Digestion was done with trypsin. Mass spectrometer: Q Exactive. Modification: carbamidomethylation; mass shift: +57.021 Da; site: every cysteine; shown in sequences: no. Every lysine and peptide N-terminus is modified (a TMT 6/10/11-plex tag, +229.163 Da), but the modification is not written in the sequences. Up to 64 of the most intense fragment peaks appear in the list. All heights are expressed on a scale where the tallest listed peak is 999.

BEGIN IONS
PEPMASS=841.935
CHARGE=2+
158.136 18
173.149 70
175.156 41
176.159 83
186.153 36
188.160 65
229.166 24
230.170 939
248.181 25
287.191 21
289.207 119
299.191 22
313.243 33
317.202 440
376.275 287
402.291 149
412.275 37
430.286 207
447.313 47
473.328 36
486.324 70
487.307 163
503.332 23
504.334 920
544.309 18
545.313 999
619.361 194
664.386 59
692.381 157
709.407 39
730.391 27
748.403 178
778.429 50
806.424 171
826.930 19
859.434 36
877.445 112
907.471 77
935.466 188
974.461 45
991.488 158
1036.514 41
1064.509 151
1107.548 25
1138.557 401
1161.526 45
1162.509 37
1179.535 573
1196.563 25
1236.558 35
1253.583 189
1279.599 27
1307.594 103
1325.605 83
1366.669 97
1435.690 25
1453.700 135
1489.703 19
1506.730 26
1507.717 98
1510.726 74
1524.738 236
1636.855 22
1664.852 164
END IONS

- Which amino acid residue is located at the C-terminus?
  Lysine, written K.

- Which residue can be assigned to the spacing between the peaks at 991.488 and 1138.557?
  That is a gap of 147.069, so it matches phenylalanine (F) (residue mass 147.068).

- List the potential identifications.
  * SIDFNEEDQK: near certain

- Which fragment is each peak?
  230.170  tag ion
289.207  a1
317.202  b1
376.275  y1
402.291  a2
412.275  b2-H2O
430.286  b2
486.324  y2-H2O
487.307  y2-NH3
504.334  y2
545.313  b3
619.361  y3
664.386  a4
692.381  b4
730.391  y4-H2O
748.403  y4
778.429  a5
806.424  b5
859.434  y5-H2O
877.445  y5
907.471  a6
935.466  b6
974.461  y6-NH3
991.488  y6
1036.514  a7
1064.509  b7
1138.557  y7
1161.526  b8-H2O
1162.509  b8-NH3
1179.535  b8
1236.558  y8-NH3
1253.583  y8
1279.599  a9
1307.594  b9
1366.669  y9

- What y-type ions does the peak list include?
  y1, y2, y3, y4, y5, y6, y7, y8 and y9.

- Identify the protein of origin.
  Ribosome-binding ATPase YchF (ychF, A0A380EEK2), residues 180 to 189 (not unique: other genes encoding it, 1).

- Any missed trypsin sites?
  No.